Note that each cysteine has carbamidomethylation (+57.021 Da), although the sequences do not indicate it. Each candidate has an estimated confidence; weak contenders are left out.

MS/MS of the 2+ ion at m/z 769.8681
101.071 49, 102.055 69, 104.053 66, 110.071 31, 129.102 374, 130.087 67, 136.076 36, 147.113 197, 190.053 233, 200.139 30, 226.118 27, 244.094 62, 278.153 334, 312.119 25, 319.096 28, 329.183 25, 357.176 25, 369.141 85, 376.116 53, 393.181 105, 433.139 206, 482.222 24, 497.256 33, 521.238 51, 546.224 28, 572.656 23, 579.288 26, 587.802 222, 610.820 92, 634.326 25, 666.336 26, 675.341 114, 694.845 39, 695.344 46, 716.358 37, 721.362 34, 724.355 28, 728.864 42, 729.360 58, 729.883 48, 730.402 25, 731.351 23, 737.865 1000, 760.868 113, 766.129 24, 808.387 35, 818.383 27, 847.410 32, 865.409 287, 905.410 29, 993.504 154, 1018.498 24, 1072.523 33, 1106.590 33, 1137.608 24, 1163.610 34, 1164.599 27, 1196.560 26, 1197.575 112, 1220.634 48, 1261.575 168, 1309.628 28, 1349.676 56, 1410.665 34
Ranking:
* (+42.01)-M(+15.99)EGGLKGSSLQDMK (0.99)
Modified residues: acetylation on the N-terminus and oxidation on M1 | Molecular formula: C62H107N17O24S2 | Error: +6.5 ppm | Intensity explained: 80% | Cleavages seen: 13 of 13 | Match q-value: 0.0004 | Observed mass: 1537.722 Da | Residues whose order the peaks leave open: none
Assigned peaks: 101.071 [imm Q] | 102.055 [imm E] | 104.053 [imm M] | 129.102 [y1-H2O] | 130.087 [y1-NH3] | 147.113 [y1] | 190.053 [b1] | 244.094 [internal QD] | 278.153 [y2] | 312.119 [b3-CH4SO] | 319.096 [b2] | 329.183 [internal SLQ] | 357.176 [internal LQD] | 369.141 [b4-CH4SO] | 376.116 [b3] | 393.181 [y3] | 433.139 [b4] | 482.222 [b5-CH4SO] | 497.256 [y9^2+] | 521.238 [y4] | 546.224 [b5] | 610.820 [y12^2+] | 634.326 [y5] | 666.336 [y13-H2O^2+] | 675.341 [y13^2+] | 721.362 [y6] | 737.865 [prec-CH4SO^2+] | 808.387 [y7] | 865.409 [y8] | 905.410 [b9] | 993.504 [y9] | 1018.498 [b10] | 1106.590 [y10] | 1163.610 [y11] | 1197.575 [b12-CH4SO] | 1220.634 [y12] | 1261.575 [b12] | 1349.676 [y13]

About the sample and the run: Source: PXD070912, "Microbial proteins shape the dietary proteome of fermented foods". Conditions of this sample: material: tempeh; extract: SDS lysate, S-Trap tryptic peptides. Digest: trypsin. Fragmentation: HCD; instrument: Orbitrap Exploris 480.